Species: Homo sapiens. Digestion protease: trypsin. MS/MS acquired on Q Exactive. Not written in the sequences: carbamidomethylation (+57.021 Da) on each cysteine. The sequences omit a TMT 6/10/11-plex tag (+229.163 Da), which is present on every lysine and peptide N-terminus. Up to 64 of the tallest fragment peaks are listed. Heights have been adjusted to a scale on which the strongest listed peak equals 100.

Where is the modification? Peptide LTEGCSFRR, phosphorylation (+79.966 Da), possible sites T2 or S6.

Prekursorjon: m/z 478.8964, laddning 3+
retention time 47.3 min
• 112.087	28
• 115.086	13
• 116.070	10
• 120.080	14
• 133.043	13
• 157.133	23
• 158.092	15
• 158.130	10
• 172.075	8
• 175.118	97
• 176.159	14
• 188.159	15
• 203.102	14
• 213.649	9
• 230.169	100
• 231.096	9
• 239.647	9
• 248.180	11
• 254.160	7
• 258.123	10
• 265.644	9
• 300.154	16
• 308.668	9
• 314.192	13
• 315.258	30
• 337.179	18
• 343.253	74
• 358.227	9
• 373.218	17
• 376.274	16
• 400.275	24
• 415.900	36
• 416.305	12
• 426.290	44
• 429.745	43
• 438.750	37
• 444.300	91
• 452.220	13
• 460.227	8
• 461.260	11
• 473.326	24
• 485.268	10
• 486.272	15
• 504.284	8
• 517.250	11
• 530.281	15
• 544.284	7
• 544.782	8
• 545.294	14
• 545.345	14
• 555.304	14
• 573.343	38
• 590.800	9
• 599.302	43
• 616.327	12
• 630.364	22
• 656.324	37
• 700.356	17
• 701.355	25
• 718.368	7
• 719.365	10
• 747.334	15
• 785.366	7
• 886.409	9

There is a fit between b(2) at 444.300, b(3) at 573.343 and b(4) at 630.364 and S6, and none between b(2) at 444.300, b(3) at 573.343 and b(4) at 630.364 and T2. Modified at S6: LTEGCS(ph)FRR.

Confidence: secure
Peak annotations:
imm R-NH3 112.087
imm F 120.080
imm C(cam) 133.043
y(1)-NH3 158.092
y(1) 175.118
cleaved tag 230.169
y(3)²⁺ 239.647
y(2)-NH3 314.192
a(1) 315.258
b(1) 343.253
a(2) 416.305
b(2)-H2O 426.290
b(2) 444.300
y(3)-NH3 461.260
a(3) 545.345
b(3) 573.343
b(4) 630.364